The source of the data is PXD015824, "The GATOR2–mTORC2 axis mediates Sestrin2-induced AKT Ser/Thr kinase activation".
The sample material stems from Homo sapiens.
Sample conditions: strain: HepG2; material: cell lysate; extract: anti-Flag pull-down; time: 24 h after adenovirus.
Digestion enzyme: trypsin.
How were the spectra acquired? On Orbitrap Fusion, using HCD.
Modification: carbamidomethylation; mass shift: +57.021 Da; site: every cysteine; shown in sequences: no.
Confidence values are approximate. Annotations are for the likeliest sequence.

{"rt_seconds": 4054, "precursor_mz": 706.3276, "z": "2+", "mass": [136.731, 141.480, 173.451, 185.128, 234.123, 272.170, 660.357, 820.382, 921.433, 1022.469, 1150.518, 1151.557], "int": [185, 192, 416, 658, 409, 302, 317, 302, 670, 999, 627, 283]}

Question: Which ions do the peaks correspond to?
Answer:
m/z 272.17: y2
m/z 660.36: y6
m/z 820.38: y7
m/z 921.43: y8
m/z 1022.47: y9
m/z 1150.52: y10
m/z 234.12: a2

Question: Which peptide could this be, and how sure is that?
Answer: NFQTTCGMSLPR
ID confidence: firm, 99%
Alternatives: nothing close

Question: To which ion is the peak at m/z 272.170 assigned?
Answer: The ion y2 accounts for m/z 272.170: the last 2 residues (PR), charge 1+.

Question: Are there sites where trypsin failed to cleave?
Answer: The peptide contains none.